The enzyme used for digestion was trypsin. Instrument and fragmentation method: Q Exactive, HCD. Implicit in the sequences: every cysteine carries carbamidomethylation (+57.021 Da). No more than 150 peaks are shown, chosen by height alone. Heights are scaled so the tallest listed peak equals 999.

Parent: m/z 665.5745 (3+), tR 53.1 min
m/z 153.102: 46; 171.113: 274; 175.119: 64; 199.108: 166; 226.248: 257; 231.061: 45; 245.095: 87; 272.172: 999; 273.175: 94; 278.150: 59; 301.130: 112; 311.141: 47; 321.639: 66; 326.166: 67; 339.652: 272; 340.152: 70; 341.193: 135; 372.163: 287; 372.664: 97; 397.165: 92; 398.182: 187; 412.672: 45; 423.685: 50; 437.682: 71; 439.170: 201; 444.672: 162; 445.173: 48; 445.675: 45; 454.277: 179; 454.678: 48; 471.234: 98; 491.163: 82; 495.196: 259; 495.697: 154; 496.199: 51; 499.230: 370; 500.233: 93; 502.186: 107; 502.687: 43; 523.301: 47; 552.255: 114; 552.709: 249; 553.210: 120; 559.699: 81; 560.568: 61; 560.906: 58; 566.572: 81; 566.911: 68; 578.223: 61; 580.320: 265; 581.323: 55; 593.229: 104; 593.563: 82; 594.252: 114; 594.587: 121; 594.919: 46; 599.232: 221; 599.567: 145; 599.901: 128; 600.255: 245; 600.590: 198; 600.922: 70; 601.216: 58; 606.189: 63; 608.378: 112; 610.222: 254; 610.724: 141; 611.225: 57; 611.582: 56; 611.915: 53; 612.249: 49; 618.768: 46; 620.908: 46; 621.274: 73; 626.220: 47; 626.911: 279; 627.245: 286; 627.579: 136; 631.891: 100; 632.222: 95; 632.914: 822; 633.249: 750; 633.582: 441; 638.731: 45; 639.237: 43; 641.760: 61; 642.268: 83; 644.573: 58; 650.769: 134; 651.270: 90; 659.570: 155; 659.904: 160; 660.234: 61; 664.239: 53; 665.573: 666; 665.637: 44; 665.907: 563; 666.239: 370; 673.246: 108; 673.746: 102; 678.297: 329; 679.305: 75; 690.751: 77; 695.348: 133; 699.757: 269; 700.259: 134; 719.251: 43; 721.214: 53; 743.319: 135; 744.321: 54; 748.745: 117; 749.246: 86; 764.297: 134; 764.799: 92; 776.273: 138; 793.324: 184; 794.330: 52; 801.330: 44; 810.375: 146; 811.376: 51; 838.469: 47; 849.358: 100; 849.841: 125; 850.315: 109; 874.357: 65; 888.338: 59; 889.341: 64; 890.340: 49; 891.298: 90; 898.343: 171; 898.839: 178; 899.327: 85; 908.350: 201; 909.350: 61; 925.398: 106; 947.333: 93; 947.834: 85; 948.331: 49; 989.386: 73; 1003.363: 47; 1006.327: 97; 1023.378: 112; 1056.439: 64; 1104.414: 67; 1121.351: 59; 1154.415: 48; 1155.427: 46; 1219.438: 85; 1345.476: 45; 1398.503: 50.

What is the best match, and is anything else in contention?
TPYHPM[+15.9949]MDDDGS[+79.9663]LS[+79.9663]PR
Estimated probability: 99%
Alternatives: none in contention

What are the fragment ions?
a2 (171.113) | y1 (175.119) | b2 (199.108) | int DD (231.061) | int PM[+15.9949] (245.095) | y2 (272.172) | y2 13C (273.175) | int YH (301.130) | y5-H3PO4²⁺ (311.141) | y6-H3PO4²⁺ (339.652) | y6-H3PO4²⁺ 13C (340.152) | y3-H3PO4 (341.193) | b6²⁺ (372.163) | b6²⁺ 13C (372.664) | y7-H3PO4²⁺ (397.165) | int PYH (398.182) | b7²⁺ (437.682) | y3 (439.170) | y4-H3PO4 (454.277) | y8-H3PO4²⁺ (454.678) | a4 (471.234) | int PM[+15.9949]MD (491.163) | b8²⁺ (495.196) | b8²⁺ 13C (495.697) | b8²⁺ 13C2 (496.199) | b4 (499.230) | b4 13C (500.233) | y4 (552.255) | b9²⁺ (552.709) | b9²⁺ 13C (553.210) | b10-H2O²⁺ (601.216) | int PM[+15.9949]MDD (606.189) | b10²⁺ (610.222) | b10²⁺ 13C (610.724) | b10²⁺ 13C2 (611.225) | y5-H3PO4 (621.274) | y15³⁺ (631.891) | y15³⁺ 13C (632.222) | parent-H3PO4³⁺ (632.914) | parent-H3PO4³⁺ 13C (633.249) | parent-H3PO4³⁺ 13C2 (633.582) | b11²⁺ (638.731) | b11²⁺ 13C (639.237) | int PYHPM[+15.9949] (642.268) | parent-H2O³⁺ (659.570) | parent-H2O³⁺ 13C (659.904) | parent-H2O³⁺ 13C2 (660.234) | parent³⁺ (665.573) | parent³⁺ 13C (665.907) | parent³⁺ 13C2 (666.239) | b12-H3PO4²⁺ (673.246) | b12-H3PO4²⁺ 13C (673.746) | y6-H3PO4 (678.297) | y6-H3PO4 13C (679.305) | y12-H3PO4²⁺ (699.757) | y12-H3PO4²⁺ 13C (700.259) | y5 (719.251) | int PM[+15.9949]MDDD (721.214) | b6 (743.319) | b6 13C (744.321) | y12²⁺ (748.745) | y12²⁺ 13C (749.246) | y6 (776.273) | y7-H3PO4 (793.324) | y7-H3PO4 13C (794.330) | b7 (874.357) | y7 (891.298) | y15-H3PO4²⁺ (898.343) | y15-H3PO4²⁺ 13C (898.839) | y8-H3PO4 (908.350) | y8-H3PO4 13C (909.350) | y15²⁺ (947.333) | y15²⁺ 13C (947.834) | y15²⁺ 13C2 (948.331) | b8 (989.386) | y8 (1006.327) | y9-H3PO4 (1023.378) | b9 (1104.414) | y9 (1121.351) | y10-H3PO4 (1154.415) | y10-H3PO4 13C (1155.427) | b10 (1219.438) | b12-H3PO4 (1345.476) | y12-H3PO4 (1398.503)